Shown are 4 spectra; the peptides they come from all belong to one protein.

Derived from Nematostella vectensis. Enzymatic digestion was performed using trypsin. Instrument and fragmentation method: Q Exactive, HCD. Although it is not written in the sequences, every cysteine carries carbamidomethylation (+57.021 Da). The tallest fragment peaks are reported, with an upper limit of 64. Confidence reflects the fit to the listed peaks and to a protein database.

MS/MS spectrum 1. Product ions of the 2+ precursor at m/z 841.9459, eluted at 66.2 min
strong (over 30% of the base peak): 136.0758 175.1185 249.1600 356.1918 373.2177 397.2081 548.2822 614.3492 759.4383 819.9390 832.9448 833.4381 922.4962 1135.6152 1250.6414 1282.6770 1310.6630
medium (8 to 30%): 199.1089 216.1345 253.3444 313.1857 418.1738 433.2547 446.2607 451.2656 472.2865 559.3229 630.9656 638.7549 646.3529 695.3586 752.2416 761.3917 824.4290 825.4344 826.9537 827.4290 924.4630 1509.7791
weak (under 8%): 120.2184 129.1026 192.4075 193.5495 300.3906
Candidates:
#1 IYRDNVYLSSVPTR: 0.99
Ion assignments:
136.08: immonium Y
175.12: y1
199.11: internal-PT
249.16: a2
356.19: y3-NH3
373.22: y3
433.25: b3
472.29: y4
548.28: b4
559.32: y5
646.35: y6
695.36: b12-H2O^2+
759.44: y7
761.39: b6
832.94: precursor-H2O^2+
833.44: precursor-NH3^2+
922.50: y8
924.46: b7
1135.62: y10
1250.64: y11
1282.68: a11
1310.66: b11

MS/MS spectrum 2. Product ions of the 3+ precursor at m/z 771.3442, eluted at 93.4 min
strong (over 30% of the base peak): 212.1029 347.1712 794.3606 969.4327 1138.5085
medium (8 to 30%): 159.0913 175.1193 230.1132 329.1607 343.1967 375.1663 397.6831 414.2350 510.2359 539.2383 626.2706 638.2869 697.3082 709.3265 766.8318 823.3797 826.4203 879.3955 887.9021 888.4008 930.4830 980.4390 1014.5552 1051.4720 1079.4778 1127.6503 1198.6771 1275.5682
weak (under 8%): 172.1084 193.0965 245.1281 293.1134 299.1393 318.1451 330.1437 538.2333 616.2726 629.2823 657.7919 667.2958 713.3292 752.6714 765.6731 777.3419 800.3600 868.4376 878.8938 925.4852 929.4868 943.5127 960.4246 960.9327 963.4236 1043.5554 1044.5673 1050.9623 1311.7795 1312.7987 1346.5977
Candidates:
#1 GPGYYELDAAHGTWPASGFCR: 0.99
Ion assignments:
159.09: immonium W
175.12: y1
212.10: b3
293.11: internal-YE
318.15: internal-PGY
347.17: a4
375.17: b4
397.68: y7^2+
510.24: a5
538.23: b5
539.24: y4
616.27: b12^2+
626.27: y5
629.28: y11-H2O^2+
638.29: y11^2+
657.79: b13-H2O^2+
697.31: y6
709.33: y13^2+
765.67: precursor-NH3^3+
766.83: y14^2+
794.36: y7
823.38: y15^2+
878.89: y16-H2O^2+
879.40: y16-NH3^2+
887.90: y16^2+
888.40: y16^2+ isotope
960.42: y17-H2O^2+
960.93: y17-H2O^2+ isotope
969.43: y17^2+
980.44: y8
1050.96: y18^2+
1051.47: y18^2+ isotope
1079.48: y19^2+
1138.51: y10
1275.57: y11
1346.60: y12

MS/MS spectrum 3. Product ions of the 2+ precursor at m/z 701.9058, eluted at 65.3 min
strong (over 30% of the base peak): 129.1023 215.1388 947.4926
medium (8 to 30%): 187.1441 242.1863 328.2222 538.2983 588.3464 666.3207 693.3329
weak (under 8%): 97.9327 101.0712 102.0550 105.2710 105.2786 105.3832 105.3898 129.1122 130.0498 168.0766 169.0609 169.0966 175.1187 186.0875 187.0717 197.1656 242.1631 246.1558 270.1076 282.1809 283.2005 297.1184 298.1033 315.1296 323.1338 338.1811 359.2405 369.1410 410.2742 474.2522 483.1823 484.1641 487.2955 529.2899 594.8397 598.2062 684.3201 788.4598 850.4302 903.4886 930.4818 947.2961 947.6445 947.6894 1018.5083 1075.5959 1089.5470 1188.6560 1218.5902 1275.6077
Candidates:
#1 TLLKPALPGSSYR: 0.99
Ion assignments:
129.11: immonium R
169.10: internal-PA
175.12: y1
187.14: a2
215.14: b2
242.19: internal-LK
282.18: internal-PAL
328.22: b3
338.18: y2
410.27: internal-LKPA
474.25: y9^2+
529.29: y10-H2O^2+
538.30: y10^2+
594.84: y11^2+
666.32: y6
947.49: y9
1075.60: y10
Probably co-isolated: QGEADDSLTQIAR (2+, m/z 702.34): b2 186.09, y2 246.16, b3 315.13, y3 359.24, y4 487.30, y5 588.35, y7 788.46, y8 903.49, y9 1018.51, y10 1089.55, y11 1218.59, y12 1275.61

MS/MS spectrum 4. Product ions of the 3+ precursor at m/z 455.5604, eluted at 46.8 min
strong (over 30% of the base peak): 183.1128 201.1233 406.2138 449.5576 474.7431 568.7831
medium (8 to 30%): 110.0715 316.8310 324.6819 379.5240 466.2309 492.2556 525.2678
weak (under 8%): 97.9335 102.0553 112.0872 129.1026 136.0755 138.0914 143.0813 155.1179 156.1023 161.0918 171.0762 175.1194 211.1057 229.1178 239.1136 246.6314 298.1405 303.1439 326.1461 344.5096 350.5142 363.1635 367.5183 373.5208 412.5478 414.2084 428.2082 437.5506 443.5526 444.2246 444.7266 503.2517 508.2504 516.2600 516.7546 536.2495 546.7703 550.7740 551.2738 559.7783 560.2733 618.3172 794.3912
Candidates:
#1 EVSTHYRPYGR: 0.99
Ion assignments:
102.06: a1
110.07: immonium H
112.09: immonium R-NH3
136.08: immonium Y
175.12: y1
201.12: a2
211.11: b2-H2O
229.12: b2
239.11: internal-TH
246.63: y4^2+
298.14: b3-H2O
324.68: y5^2+
326.15: internal-STH
350.51: y8^3+
379.52: y9^3+
406.21: y6^2+
412.55: y10^3+
428.21: b7-H2O^2+
449.56: precursor-H2O^3+
466.23: y7-NH3^2+
474.74: y7^2+
492.26: y4
516.26: y8-H2O^2+
516.75: y8-NH3^2+
525.27: y8^2+
536.25: b5-H2O
559.78: y9-H2O^2+
560.27: y9-NH3^2+
568.78: y9^2+
618.32: y10^2+
794.39: y6-NH3

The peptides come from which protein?
3-keto-disaccharide hydrolase domain-containing protein (NEMVEDRAFT_v1g246689, A7SQ30).

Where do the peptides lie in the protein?
EVSTHYRPYGR (170-180), TLLKPALPGSSYR (241-253), GPGYYELDAAHGTWPASGFCR (401-421), IYRDNVYLSSVPTR (524-537).

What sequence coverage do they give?
They account for 59 of the protein's 748 residues (8%).